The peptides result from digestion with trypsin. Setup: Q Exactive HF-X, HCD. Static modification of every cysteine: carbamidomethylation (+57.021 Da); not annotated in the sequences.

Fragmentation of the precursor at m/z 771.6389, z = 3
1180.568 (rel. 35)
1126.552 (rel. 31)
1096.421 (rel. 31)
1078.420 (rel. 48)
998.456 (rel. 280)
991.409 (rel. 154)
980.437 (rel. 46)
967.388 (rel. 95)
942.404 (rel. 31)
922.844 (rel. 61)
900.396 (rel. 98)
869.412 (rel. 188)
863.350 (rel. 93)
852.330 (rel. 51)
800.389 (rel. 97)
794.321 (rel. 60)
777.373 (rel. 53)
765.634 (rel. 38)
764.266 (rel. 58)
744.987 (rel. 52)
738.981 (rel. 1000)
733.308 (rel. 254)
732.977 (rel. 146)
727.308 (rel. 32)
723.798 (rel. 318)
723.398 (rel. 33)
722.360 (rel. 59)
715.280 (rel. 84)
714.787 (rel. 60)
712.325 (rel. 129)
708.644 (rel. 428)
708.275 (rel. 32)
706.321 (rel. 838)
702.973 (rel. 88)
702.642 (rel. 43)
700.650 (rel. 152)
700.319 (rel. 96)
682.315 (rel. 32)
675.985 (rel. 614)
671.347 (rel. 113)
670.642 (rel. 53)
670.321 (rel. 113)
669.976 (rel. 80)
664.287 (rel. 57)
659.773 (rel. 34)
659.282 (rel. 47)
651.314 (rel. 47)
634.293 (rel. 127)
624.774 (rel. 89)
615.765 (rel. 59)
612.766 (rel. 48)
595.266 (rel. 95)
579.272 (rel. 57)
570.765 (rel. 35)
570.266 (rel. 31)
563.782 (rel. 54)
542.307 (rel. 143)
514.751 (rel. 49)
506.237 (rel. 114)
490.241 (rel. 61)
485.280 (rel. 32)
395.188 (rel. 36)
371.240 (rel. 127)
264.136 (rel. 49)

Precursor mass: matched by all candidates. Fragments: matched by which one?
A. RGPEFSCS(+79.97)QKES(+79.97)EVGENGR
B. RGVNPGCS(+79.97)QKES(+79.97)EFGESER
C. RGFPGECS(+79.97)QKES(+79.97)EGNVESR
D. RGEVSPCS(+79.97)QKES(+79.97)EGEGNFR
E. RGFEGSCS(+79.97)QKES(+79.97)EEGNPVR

RGFEGSCS(+79.97)QKES(+79.97)EEGNPVR, choice E.

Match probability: 98%
Assignments:
p-H3PO4+++	738.981
y9-H3PO4	998.456
y8-H3PO4	869.412
b9-H3PO4	991.409
y5	542.307
y3	371.240
b6	634.293
y6	671.347
y7	800.389
y8	967.388
b8-H3PO4	863.350
b11-H3PO4++	624.774
b4	490.241
b16-H3PO4++	922.844
b7	794.321
y10-H3PO4++	563.782
y9-H2O	1078.420
y10++	612.766
p-H2O+++	765.634
y4	485.280
b12-H3PO4++	708.275
y9	1096.421
y10-H3PO4	1126.552